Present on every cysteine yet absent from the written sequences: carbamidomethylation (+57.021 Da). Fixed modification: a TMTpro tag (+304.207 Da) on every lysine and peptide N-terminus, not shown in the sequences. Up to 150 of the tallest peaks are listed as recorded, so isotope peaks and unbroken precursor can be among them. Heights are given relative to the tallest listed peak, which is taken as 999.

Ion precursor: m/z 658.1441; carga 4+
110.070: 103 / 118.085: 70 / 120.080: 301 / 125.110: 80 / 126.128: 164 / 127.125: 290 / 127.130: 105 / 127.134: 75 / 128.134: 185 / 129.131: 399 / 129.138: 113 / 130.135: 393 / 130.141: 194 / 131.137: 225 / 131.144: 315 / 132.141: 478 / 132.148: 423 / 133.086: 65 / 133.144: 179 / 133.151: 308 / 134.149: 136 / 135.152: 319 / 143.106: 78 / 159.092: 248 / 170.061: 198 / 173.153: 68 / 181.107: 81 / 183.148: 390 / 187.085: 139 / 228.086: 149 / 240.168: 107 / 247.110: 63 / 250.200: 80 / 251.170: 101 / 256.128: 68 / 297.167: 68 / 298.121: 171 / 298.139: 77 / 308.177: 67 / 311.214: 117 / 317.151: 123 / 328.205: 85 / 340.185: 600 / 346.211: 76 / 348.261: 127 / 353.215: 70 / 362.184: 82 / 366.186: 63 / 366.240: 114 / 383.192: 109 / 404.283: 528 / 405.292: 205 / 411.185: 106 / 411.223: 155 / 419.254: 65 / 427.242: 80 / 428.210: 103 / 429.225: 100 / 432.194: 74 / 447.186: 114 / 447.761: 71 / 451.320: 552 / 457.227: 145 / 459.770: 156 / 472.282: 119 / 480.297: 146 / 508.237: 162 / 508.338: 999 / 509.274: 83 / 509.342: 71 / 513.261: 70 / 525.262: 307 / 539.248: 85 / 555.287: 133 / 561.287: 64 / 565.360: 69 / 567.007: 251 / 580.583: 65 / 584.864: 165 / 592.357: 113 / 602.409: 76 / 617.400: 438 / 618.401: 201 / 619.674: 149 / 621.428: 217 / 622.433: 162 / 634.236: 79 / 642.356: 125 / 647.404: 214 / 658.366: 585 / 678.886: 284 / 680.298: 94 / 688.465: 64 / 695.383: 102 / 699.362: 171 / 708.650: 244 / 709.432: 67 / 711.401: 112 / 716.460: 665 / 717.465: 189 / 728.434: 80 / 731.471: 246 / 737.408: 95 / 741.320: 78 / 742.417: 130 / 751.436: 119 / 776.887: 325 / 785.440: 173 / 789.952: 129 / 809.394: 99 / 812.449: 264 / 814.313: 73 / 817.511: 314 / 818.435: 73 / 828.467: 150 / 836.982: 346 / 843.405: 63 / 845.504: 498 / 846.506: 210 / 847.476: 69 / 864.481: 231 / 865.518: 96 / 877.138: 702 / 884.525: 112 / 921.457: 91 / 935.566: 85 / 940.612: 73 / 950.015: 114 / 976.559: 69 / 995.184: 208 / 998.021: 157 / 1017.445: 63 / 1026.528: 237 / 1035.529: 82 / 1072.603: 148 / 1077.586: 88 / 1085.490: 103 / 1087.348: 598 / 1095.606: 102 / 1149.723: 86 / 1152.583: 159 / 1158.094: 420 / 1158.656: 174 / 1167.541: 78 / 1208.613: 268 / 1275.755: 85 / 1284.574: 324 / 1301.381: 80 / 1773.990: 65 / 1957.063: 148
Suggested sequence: VVNVELPIEANLVWQLGK
Reliability: 0.90
Chemical formula: C110[13C]14H203N25[15N]4O32; Backbone bonds with an ion: 8 of 17; Protein: Heat shock protein 105 kDa (HSPH1, Q92598); Residues: 591-608; Species: Homo sapiens; Measured neutral mass: 2628.547 Da; Order not shown by the fragments: V2-N3, L6-V13, W14-Q15
Interpreted peaks:
| m/z | ion |
|---|---|
| 451.32 | y1 |
| 508.34 | y2 |
| 621.43 | y3 |
| 311.21 | y3++ |
| 935.57 | y5 |
| 404.28 | b1 |
| 617.40 | b3 |
| 716.46 | b4 |
| 845.50 | b5 |
| 731.47 | y4-H2O |
| 459.77 | y5-NH3++ |
| 884.53 | y13-NH3++ |
| 828.47 | b5-NH3 |
| 688.47 | a4 |
| 817.51 | a5 |
| 340.19 | internal ELP |
| 411.22 | internal PIEA |
| 159.09 | imm W |
| 126.13 | reporter ion |
| 127.13 | reporter ion |
| 127.13 | reporter ion |
| 127.13 | reporter ion |
| 128.13 | reporter ion |
| 129.13 | reporter ion |
| 129.14 | reporter ion |
| 130.14 | reporter ion |
| 130.14 | reporter ion |
| 131.14 | reporter ion |
| 131.14 | reporter ion |
| 132.14 | reporter ion |
| 132.15 | reporter ion |
| 133.14 | reporter ion |
| 133.15 | reporter ion |
| 134.15 | reporter ion |
| 135.15 | reporter ion |
| 509.34 | y2 isotope |
| 618.40 | b3 isotope |
| 622.43 | y3 isotope |
| 717.47 | b4 isotope |
| 846.51 | b5 isotope |

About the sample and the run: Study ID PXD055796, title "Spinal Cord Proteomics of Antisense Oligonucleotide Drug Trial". Species sampled: Homo sapiens. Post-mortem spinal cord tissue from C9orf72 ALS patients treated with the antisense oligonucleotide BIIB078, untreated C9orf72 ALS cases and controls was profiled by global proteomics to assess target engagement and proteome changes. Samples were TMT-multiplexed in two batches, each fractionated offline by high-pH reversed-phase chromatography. Sample conditions: run type: fraction series; material: spinal cord tissue; extract: high-pH reversed-phase peptide fraction; fraction: 25. Protein cleavage by trypsin. Run on Orbitrap Astral, fragmented with HCD.